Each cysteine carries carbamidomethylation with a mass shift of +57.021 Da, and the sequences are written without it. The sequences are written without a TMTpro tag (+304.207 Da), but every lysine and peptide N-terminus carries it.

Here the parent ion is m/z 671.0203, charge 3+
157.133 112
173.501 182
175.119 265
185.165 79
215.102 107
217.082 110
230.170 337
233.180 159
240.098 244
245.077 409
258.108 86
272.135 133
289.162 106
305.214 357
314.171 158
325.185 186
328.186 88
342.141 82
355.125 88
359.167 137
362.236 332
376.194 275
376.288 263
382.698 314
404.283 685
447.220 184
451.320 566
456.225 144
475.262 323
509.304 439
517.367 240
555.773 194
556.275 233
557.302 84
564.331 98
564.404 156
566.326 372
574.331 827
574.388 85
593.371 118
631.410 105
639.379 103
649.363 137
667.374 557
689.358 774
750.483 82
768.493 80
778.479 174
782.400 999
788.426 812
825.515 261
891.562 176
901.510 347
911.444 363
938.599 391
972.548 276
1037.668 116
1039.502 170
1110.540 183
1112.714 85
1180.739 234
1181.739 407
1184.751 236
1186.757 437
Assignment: GFGTDEQAIVDVVSNR
How sure: 0.99
Mods: only the fixed ones
Error: +2.4 ppm
Share of listed intensity explained: 57%
Protein match: Annexin (Anxa7, F7F6D1)
Order taken from the database: none
Marked peaks: 175.12 = y1+, 289.16 = y2+, 376.19 = y3+, 475.26 = y4+, 574.33 = y5+, 689.36 = y6+, 788.43 = y7+, 901.51 = y8+, 972.55 = y9+, 362.24 = b1+, 509.30 = b2+, 566.33 = b3+, 667.37 = b4+, 782.40 = b5+, 911.44 = b6+, 1039.50 = b7+, 1110.54 = b8+, 272.14 = y2-NH3+, 359.17 = y3-NH3+, 557.30 = y5-NH3+, 649.36 = b4-H2O+, 639.38 = a4+, 215.10 = int(VD), 217.08 = int(TD), 240.10 = int(EQ-H2O), 245.08 = int(DE), 258.11 = int(EQ), 314.17 = int(VDV), 328.19 = int(IVD), 305.21 = cleaved tag

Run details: Organism: Rattus norvegicus. Conditions of this sample: material: whole brain. Digestion was done with trypsin. The measurements used Orbitrap Fusion as the mass spectrometer and HCD for fragmentation.